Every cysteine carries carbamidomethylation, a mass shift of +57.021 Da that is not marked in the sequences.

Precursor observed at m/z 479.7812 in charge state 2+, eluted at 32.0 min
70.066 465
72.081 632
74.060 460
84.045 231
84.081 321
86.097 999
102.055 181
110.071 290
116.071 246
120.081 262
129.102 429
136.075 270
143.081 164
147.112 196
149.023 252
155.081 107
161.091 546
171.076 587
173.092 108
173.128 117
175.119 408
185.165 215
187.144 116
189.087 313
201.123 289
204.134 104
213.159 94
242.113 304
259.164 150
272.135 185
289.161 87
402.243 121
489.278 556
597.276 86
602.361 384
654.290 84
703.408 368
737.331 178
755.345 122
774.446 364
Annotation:
mz,ion
147.112,y1
213.159,b2
129.102,y1-H2O
185.165,a2
72.081,immonium V
74.060,immonium T
84.081,immonium K-NH3
86.097,immonium L/I
Interpretation: VIVITGDNK
Match probability: 50%
Measured neutral mass: 957.548 Da

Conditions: The sample is from Schistosoma mansoni. Enzymatic digestion was performed using trypsin.